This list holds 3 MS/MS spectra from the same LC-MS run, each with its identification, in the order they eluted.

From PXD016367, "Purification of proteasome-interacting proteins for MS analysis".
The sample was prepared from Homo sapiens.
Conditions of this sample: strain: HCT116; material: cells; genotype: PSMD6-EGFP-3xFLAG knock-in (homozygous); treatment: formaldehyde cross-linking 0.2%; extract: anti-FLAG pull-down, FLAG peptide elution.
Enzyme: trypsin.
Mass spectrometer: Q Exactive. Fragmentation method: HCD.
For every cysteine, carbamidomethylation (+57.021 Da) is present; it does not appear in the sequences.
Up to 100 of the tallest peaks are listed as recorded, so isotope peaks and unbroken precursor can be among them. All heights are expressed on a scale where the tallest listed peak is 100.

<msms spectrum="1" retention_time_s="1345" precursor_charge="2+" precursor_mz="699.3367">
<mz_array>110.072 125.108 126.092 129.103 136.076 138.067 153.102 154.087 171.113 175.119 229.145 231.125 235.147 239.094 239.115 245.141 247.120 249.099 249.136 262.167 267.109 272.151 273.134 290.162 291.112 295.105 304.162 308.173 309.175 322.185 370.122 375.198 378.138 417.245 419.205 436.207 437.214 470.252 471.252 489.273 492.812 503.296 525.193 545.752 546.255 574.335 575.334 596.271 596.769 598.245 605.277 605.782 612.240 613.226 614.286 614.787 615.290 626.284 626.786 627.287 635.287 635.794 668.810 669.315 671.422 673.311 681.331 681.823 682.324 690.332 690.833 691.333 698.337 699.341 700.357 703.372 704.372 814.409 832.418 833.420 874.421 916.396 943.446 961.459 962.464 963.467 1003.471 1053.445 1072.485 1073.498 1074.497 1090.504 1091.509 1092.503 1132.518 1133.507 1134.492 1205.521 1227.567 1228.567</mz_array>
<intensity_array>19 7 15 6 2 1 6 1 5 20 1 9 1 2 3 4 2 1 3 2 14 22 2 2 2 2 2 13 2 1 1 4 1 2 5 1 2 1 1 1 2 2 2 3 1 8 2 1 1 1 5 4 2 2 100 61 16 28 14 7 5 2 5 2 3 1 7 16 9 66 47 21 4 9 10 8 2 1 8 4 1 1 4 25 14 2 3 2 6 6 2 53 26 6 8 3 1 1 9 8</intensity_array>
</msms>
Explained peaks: 175.119 = y1 | 304.162 = y2 | 375.198 = y3 | 503.296 = y4 | 574.335 = y5 | 703.372 = y6 | 832.418 = y7 | 961.459 = y8 | 1090.504 = y9 | 545.752 = y9++ | 1227.567 = y10 | 614.286 = y10++ | 171.113 = b1 | 308.173 = b2 | 437.214 = b3 | 814.409 = y7-H2O | 943.446 = y8-H2O | 1072.485 = y9-H2O | 605.277 = y10-H2O++ | 290.162 = b2-H2O | 419.205 = b3-H2O | 690.332 = parent-H2O++ | 699.341 = parent++ | 239.115 = int. HE-CO | 249.099 = int. HE-H2O | 267.109 = int. HE | 525.193 = int. HEEE | 110.072 = Imm-H | 309.175 = b2 isotope | 546.255 = y9++ isotope | 575.334 = y5 isotope | 605.782 = y10-H2O++ isotope | 614.787 = y10++ isotope | 615.290 = y10++ 2nd isotope | 690.833 = parent-H2O++ isotope | 691.333 = parent-H2O++ 2nd isotope | 704.372 = y6 isotope | 833.420 = y7 isotope | 962.464 = y8 isotope | 963.467 = y8 2nd isotope | 1073.498 = y9-H2O isotope | 1074.497 = y9-H2O 2nd isotope | 1091.509 = y9 isotope | 1092.503 = y9 2nd isotope | 1228.567 = y10 isotope
Top candidate: (+42.01)-KHEEEEAKAER
P(correct): 90%
Precursor error: +0.4 ppm
Intensity explained: 72%
Protein: Proteasome subunit alpha type-4 (PSMA4, P25789)
Protein's organism: Homo sapiens

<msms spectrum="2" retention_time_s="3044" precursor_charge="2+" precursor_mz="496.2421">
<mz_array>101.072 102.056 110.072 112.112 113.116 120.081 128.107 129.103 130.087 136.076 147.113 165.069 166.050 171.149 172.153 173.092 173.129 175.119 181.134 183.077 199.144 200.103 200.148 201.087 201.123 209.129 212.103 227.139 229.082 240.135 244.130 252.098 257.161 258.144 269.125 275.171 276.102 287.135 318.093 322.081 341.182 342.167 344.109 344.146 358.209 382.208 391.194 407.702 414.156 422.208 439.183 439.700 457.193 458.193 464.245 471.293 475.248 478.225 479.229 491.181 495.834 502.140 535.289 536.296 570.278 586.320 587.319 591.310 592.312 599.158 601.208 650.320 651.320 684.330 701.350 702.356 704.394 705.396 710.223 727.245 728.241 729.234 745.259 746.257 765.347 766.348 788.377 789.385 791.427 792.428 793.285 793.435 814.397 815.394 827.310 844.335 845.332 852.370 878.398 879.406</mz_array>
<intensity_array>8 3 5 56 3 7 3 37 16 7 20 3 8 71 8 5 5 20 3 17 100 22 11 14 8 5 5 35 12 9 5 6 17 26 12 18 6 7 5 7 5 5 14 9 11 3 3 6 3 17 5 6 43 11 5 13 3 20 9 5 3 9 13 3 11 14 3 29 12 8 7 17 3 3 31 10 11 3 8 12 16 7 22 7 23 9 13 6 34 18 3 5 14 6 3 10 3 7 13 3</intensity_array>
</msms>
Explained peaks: 147.113 = y1 | 275.171 = y2 | 422.208 = y3 | 535.289 = y4 | 650.320 = y5 | 765.347 = y6 | 852.370 = y7 | 227.139 = b2 | 342.167 = b3 | 457.193 = b4 | 570.278 = b5 | 129.103 = y1-H2O | 130.087 = y1-NH3 | 257.161 = y2-H2O | 258.144 = y2-NH3 | 358.209 = y3-CH4SO | 471.293 = y4-CH4SO | 586.320 = y5-CH4SO | 701.350 = y6-CH4SO | 788.377 = y7-CH4SO | 209.129 = b2-H2O | 439.183 = b4-H2O | 112.112 = a1 | 199.144 = a2 | 464.245 = parent-CH4SO++ | 318.093 = int. SDD | 344.146 = int. DDL | 491.181 = int. DDLM(+15.99) | 101.072 = Imm-Q | 113.116 = a1 isotope | 200.148 = a2 isotope | 458.193 = b4 isotope | 536.296 = y4 isotope | 587.319 = y5-CH4SO isotope | 651.320 = y5 isotope | 702.356 = y6-CH4SO isotope | 766.348 = y6 isotope | 789.385 = y7-CH4SO isotope
Top candidate: (+26.02)-ISDDLM(+15.99)QK
P(correct): 85%
Precursor error: +0.5 ppm
Intensity explained: 51%
Protein: 26S proteasome non-ATPase regulatory subunit 3 (PSMD3, O43242)
Protein's organism: Homo sapiens

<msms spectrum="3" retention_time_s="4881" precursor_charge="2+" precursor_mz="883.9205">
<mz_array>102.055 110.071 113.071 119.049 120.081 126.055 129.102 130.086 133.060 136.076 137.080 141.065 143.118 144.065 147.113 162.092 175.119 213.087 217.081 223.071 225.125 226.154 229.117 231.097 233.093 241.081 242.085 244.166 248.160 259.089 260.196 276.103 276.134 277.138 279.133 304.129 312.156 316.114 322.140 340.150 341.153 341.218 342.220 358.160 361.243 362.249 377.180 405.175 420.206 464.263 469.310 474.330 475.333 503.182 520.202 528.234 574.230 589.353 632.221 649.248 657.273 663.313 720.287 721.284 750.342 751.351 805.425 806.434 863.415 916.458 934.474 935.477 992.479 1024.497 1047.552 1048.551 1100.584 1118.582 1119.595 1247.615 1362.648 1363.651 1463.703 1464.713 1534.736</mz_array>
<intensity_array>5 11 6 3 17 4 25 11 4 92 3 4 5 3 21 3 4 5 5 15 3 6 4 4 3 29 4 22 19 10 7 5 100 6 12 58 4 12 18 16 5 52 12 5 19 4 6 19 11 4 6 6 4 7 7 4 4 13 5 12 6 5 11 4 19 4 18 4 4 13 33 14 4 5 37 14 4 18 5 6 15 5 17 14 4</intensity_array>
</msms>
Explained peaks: 147.113 = y1 | 260.196 = y2 | 361.243 = y3 | 474.330 = y4 | 589.353 = y5 | 805.425 = y7 | 934.474 = y8 | 1047.552 = y9 | 1118.582 = y10 | 1247.615 = y11 | 1362.648 = y12 | 1463.703 = y13 | 141.065 = b1 | 304.129 = b2 | 405.175 = b3 | 520.202 = b4 | 649.248 = b5 | 720.287 = b6 | 129.102 = y1-H2O | 130.086 = y1-NH3 | 916.458 = y8-H2O | 1100.584 = y10-H2O | 503.182 = b4-NH3 | 632.221 = b5-NH3 | 113.071 = a1 | 276.134 = a2 | 377.180 = a3 | 213.087 = int. ET-H2O | 217.081 = int. TD | 229.117 = int. DL | 231.097 = int. ET | 316.114 = int. DEA | 102.055 = Imm-E | 136.076 = Imm-Y | 137.080 = Imm-Y isotope | 277.138 = a2 isotope | 362.249 = y3 isotope | 475.333 = y4 isotope | 806.434 = y7 isotope | 935.477 = y8 isotope | 1048.551 = y9 isotope | 1119.595 = y10 isotope | 1363.651 = y12 isotope | 1464.713 = y13 isotope
Top candidate: (+26.02)-NYTDEAIETDDLTIK
P(correct): 85%
Precursor error: +0.4 ppm
Intensity explained: 65%
Protein: Proteasome subunit alpha type-7 (PSMA7, O14818)
Protein's organism: Homo sapiens